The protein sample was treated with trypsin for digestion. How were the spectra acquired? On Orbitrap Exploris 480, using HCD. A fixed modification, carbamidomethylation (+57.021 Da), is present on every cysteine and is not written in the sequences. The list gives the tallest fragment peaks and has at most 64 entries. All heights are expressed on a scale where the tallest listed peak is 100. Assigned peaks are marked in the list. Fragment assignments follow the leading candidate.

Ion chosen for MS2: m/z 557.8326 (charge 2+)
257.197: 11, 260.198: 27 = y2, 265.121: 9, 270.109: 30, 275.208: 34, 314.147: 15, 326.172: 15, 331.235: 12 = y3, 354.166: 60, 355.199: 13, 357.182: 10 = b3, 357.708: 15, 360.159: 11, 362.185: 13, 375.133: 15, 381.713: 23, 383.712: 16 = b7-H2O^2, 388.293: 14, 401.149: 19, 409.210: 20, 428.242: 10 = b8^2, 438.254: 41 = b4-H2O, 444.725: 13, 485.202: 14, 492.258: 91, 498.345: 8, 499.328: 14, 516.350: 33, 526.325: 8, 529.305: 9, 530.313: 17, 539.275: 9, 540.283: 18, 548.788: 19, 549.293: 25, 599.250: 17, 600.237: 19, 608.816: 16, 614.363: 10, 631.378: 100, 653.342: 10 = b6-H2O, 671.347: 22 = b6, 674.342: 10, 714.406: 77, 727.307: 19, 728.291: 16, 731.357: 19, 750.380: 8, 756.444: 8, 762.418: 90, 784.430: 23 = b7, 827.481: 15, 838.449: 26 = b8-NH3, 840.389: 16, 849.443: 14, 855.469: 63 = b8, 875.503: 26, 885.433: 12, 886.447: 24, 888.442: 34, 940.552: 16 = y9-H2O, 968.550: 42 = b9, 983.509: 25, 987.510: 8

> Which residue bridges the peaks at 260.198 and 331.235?
The gap equals 71.037 and corresponds to alanine (A), which has a residue mass of 71.037.

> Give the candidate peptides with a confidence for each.
RAEVQSLALK, 0.95

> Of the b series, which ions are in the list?
b3, b6, b7, b8 and b9.

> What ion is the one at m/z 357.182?
The identity of the m/z 357.182 peak is b3: the first 3 residues (RAE), charge 1+.

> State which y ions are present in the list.
y2 and y3.